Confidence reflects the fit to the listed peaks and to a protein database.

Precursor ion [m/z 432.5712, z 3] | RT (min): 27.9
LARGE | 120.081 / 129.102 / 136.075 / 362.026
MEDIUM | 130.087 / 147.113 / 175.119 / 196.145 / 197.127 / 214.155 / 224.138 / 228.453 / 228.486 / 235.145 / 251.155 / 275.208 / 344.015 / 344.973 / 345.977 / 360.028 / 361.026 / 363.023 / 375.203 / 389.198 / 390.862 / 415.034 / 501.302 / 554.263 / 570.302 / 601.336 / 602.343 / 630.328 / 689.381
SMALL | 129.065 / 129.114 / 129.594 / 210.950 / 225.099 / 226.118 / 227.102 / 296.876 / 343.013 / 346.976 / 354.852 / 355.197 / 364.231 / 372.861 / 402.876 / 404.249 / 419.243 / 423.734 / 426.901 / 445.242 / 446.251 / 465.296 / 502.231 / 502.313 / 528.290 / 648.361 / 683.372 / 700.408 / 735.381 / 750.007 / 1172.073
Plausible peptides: {"QIYDKFPEKK": "very strong"}
PTMs: none; Theoretical neutral mass: 1294.6921 Da; Error: -0.3 ppm; Bonds covered: 5 of 9; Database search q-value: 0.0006; Order not shown by the fragments: Q1-Y3, D4-F6
Peaks accounted for: 147.113 y1; 275.208 y2; 404.249 y3; 501.302 y4; 251.155 y4^2+; 446.251 y7^2+; 129.102 y1-H2O; 130.087 y1-NH3; 129.594 y2-NH3^2+; 224.138 b2-H2O; 502.231 b4-H2O; 630.328 b5-H2O; 389.198 b6-H2O^2+; 214.155 a2; 355.197 PEK internal; 554.263 YDKF internal; 120.081 immonium F; 136.075 immonium Y

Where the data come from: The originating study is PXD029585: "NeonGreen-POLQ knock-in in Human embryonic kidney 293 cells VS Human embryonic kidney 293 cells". The analysed material came from Homo sapiens. The sample: strain: HEK-293T; material: nuclear extract; extract: mNeonGreen-Trap immunoprecipitation. The proteins underwent trypsin digestion. The spectra come from Orbitrap Exploris 480, and fragmentation was by HCD.